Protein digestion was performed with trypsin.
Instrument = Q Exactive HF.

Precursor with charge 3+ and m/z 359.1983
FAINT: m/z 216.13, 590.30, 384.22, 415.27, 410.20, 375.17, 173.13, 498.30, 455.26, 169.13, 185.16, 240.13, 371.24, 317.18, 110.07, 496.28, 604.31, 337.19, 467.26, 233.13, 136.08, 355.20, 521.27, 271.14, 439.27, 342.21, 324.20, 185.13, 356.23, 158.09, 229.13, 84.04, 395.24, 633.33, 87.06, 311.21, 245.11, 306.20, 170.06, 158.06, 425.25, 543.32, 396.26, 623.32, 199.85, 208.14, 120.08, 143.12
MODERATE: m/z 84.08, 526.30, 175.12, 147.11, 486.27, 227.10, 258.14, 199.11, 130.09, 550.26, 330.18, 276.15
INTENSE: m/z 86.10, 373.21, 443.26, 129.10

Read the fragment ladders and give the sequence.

The precursor m/z of 359.1983 at charge 3+ translates to a neutral mass of 1074.573 Da.

From a start of water plus a proton (19.018), the y ions read from the C-terminal end:
y1 147.11: +128.09 = K
y2 276.15: +129.04 = E
y3 373.21: +97.06 = P
y5 633.33: +260.12 = a gap that may be L/I + M(+15.99), or P + Y (this step gives no order)
Whole peptide (MH+) minus the last y ion: 442.25 = a gap of unknown composition

b ladder, read from the N-terminal end, beginning with a proton (1.007):
b2 216.13: +215.12 = a gap that may be K + S (this step gives no order)
b? 330.18: +114.05 = a gap consistent with N, or G + G
b? 443.26: +113.08 = L/I
b? 590.30: +147.04 = M(+15.99)

Between the cleavages of b 590.30 and y 373.21, by the precursor mass: 113.08 = L/I

These steps get as far as [215.12 Da][114.05 Da]LM[Oxidation]LPEK, leaving the gaps open. Each L may be isoleucine.

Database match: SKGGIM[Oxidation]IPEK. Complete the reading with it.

215.12: SK, 215.127 by calculation
114.05: GG, 114.043 by calculation
The peptide's calculated mass is 1074.574 Da.

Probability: 99%
Explained peaks: [(84.04, "E-H2O immonium"), (84.08, "K-NH3 immonium"), (86.10, "L/I immonium"), (129.10, "y1-H2O"), (130.09, "y1-NH3"), (147.11, "y1"), (199.11, "b2-NH3"), (216.13, "b2"), (227.10, "PE internal"), (258.14, "y2-H2O"), (276.15, "y2"), (330.18, "b4"), (355.20, "y3-H2O"), (356.23, "KGGI internal"), (373.21, "y3"), (375.17, "GGIM[Oxidation] internal"), (415.27, "a5"), (425.25, "b5-H2O"), (443.26, "b5"), (486.27, "y9-NH3++"), (526.30, "b6-CH4SO"), (590.30, "b6"), (633.33, "y5")]